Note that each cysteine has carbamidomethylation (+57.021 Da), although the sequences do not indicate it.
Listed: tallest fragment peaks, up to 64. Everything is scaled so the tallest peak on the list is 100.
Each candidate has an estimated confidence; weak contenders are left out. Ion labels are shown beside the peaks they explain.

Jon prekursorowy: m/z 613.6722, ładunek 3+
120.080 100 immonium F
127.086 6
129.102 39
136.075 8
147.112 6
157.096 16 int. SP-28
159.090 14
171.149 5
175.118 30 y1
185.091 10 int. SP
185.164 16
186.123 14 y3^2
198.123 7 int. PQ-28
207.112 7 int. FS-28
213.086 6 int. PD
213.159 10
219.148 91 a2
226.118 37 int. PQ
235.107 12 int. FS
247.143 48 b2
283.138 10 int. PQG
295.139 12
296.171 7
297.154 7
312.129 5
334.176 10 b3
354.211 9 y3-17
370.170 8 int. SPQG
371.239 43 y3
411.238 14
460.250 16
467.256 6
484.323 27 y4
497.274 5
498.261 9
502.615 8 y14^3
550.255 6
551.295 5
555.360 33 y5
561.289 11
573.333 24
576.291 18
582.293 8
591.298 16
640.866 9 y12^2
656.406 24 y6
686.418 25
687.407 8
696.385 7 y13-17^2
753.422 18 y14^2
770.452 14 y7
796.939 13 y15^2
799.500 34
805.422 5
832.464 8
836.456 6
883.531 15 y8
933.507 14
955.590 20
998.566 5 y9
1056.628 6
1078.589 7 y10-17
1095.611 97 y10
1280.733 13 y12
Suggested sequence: VFSPQGKPDLNTALPVR
Est. probability: 0.99
Close rivals: n/a
Elemental formula: C83H135N23O24 | Precursor error: -5.6 ppm | Bonds covered: 12 of 16 | From protein: Methyl-CpG binding domain protein 3 (Mbd3, D3YTR4) | Protein positions: 82-98 | Neutral mass: 1837.995 Da
Likely interfering peptide: NGTGVLILSPTR, 2+, precursor 614.35. Ions: y4 460.250, y5 573.333, y6 686.418, y7 799.500, y9 955.590

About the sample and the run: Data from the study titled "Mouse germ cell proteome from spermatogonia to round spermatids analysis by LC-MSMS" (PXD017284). Sample: Mus musculus. Sample conditions: material: male germ cells; fraction: fraction 5. The protease used was trypsin. These are HCD spectra acquired on Q Exactive HF.